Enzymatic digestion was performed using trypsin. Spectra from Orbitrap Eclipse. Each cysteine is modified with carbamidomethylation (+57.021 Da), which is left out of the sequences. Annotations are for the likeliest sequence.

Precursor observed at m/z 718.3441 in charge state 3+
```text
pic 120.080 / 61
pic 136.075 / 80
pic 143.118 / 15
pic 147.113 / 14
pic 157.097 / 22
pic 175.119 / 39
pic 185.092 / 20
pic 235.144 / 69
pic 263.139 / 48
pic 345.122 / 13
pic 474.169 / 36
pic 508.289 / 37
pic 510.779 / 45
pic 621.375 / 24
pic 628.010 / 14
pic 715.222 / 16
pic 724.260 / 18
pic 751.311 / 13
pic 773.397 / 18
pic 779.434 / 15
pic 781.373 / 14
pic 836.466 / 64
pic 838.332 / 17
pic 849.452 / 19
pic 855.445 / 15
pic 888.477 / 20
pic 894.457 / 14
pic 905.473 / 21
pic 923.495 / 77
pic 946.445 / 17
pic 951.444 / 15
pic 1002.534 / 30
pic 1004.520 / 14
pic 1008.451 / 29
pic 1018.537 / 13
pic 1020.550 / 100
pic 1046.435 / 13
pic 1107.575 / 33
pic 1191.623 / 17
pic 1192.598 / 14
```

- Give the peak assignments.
  - 120.08: Imm-F
- 136.08: Imm-Y
- 157.10: internal PS-CO
- 175.12: y1
- 185.09: internal PS
- 235.14: a2
- 263.14: b2
- 345.12: internal PSC
- 474.17: internal PSCE
- 508.29: y4
- 510.78: y10²⁺
- 621.38: y5
- 724.26: internal PSCEYS
- 779.43: y7
- 836.47: y8
- 905.47: y9-H2O
- 923.50: y9
- 1002.53: y10-H2O
- 1020.55: y10
- 1046.44: b8
- 1107.58: y11

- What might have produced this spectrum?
  1. VYFPSCEYSPSGGTLYAVR, probability 0.90

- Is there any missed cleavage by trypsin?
  No, none.

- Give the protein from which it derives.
  Micronemal protein 15 (MIC15, Q1PA41), residues 86 to 104.

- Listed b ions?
  b2 and b8.